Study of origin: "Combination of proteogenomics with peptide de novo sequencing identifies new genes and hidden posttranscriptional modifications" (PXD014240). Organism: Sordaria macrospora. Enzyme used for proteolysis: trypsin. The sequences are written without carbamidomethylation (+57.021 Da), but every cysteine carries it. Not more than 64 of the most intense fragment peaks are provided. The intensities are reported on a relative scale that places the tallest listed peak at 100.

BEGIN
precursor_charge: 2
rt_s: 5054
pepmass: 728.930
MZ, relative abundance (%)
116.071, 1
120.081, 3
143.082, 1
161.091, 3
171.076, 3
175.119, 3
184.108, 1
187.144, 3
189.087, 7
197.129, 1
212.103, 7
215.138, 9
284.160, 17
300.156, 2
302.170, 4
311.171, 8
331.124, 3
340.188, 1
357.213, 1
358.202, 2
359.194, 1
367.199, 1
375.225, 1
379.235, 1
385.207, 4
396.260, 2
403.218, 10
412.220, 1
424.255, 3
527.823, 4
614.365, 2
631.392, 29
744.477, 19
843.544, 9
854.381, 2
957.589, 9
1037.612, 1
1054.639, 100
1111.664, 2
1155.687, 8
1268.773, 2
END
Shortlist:
  STLTPNVLPLFVR	99%
Modified residues: none
Chemical formula: C68H113N17O18
Backbone bonds with an ion: 8 of 12
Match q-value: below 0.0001
Protein's organism: Sordaria macrospora
Measured neutral mass: 1455.845 Da
Order not fixed by the main ion series: S1-T2, P9-V12
Marked peaks:
  175.119 y1
  631.392 y5
  744.477 y6
  843.544 y7
  957.589 y8
  1054.639 y9
  527.823 y9 2+
  1155.687 y10
  1268.773 y11
  189.087 b2
  302.170 b3
  403.218 b4
  614.365 y5-NH3
  1037.612 y9-NH3
  171.076 b2-H2O
  284.160 b3-H2O
  385.207 b4-H2O
  161.091 a2
  375.225 a4
  184.108 int PN-CO
  187.144 int TL-CO
  197.129 int TL-H2O
  212.103 int PN
  215.138 int TL
  311.171 int PNV
  412.220 int TPNV
  424.255 int PNVL
  120.081 immonium F